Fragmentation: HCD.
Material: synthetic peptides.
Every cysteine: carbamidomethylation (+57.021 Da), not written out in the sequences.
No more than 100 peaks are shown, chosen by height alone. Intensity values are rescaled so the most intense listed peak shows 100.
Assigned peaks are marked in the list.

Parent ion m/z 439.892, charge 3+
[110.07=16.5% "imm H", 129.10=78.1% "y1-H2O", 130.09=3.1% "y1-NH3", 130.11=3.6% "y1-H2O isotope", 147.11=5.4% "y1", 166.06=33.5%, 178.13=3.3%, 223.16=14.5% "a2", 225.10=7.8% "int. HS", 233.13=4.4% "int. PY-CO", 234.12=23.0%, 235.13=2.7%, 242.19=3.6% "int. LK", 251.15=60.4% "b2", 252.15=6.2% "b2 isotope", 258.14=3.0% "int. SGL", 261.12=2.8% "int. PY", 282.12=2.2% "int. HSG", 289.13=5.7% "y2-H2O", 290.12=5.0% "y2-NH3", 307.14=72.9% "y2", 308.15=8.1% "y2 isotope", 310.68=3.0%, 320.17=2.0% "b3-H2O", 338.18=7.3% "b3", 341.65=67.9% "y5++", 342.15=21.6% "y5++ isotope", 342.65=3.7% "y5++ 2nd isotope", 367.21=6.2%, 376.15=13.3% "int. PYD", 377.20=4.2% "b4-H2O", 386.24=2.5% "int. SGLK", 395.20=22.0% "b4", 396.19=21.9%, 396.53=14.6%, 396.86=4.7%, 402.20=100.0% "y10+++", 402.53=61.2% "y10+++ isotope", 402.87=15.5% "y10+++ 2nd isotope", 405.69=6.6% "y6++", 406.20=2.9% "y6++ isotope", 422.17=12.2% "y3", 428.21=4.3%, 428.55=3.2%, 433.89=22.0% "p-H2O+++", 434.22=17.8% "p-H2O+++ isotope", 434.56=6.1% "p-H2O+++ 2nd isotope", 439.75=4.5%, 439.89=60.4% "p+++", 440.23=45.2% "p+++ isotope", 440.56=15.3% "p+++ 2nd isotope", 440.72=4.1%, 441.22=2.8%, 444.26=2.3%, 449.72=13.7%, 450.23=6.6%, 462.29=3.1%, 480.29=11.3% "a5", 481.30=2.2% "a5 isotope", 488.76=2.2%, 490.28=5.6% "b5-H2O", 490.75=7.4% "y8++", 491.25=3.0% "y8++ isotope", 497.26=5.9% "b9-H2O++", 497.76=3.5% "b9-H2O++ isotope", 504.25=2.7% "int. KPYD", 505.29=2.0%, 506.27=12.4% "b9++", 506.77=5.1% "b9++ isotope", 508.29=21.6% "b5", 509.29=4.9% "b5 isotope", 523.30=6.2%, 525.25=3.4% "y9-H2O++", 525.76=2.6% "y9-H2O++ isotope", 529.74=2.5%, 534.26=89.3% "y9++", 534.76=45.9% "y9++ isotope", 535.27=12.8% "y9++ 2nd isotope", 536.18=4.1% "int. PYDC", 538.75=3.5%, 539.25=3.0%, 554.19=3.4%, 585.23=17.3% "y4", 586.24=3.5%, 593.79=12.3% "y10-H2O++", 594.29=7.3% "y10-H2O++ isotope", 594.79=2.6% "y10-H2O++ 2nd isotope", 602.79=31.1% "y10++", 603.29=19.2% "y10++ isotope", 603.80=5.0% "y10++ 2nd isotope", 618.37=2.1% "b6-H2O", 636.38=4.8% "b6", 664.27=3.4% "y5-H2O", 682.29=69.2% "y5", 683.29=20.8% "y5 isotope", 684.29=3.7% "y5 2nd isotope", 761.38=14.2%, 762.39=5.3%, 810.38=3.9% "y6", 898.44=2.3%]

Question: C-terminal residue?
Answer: Lysine (K)

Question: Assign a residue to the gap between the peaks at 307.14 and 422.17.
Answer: Spacing 115.03 -> aspartate (D), residue mass 115.03.

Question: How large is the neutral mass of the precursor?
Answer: A neutral mass of 1316.654 Da follows from (m/z − 1.00728) × 3.

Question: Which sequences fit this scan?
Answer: IHSGLKPYDCK - high, 99%